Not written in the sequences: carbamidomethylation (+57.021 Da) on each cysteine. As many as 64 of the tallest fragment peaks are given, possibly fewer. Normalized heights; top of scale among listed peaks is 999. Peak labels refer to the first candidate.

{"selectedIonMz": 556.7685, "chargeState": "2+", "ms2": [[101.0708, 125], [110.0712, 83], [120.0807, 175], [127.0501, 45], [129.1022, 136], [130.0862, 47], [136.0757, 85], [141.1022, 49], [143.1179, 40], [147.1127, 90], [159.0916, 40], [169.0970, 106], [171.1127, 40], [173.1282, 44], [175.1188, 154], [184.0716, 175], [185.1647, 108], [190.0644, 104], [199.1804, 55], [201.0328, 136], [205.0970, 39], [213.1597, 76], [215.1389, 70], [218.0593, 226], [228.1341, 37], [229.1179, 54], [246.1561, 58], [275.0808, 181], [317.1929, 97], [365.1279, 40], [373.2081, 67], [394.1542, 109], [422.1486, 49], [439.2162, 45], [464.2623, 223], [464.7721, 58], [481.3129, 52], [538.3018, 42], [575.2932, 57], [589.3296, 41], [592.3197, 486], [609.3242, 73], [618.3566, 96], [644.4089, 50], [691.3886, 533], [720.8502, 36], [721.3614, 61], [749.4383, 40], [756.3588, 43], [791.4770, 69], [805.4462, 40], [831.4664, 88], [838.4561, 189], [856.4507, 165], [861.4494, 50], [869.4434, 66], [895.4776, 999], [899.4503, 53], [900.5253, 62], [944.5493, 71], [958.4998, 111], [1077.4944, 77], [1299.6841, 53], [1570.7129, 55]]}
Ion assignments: 101.0708 immonium Q, 120.0807 immonium F, 175.1188 y1, 190.0644 a2, 205.0970 internal GF, 218.0593 b2, 228.1341 internal VQ, 246.1561 y2, 275.0808 b3, 317.1929 y3, 365.1279 internal CGF, 394.1542 a4, 422.1486 b4, 464.2623 y4, 575.2932 y5-NH3, 592.3197 y5, 691.3886 y6, 838.4561 y7, 895.4776 y8
ID: GCGFVQFAAR, probability 0.99
PTMs: only the fixed ones
Molecular formula: C49H73N15O13S
Error: -0.8 ppm
Matched intensity: 55%
From protein: Polyadenylate-binding protein RBP47B' (LOC104219585, A0A1U7W2U8)
Protein positions: 263-272
Precursor neutral mass: 1111.522 Da
Residues whose order the peaks leave open: G1-C2

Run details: Organism(s): Nicotiana benthamiana. Recorded for this sample: material: leaf nuclear fractions and isolated Cajal bodies; extract: fluorescence-activated sorted nuclei and particles, crosslink reversed; method: label-free, Orbitrap Exploris 480, top20 HCD; pooled peak list. Digestion enzyme: trypsin. Processing: isotope clusters collapsed and converted to charge 1; other peaks left as measured.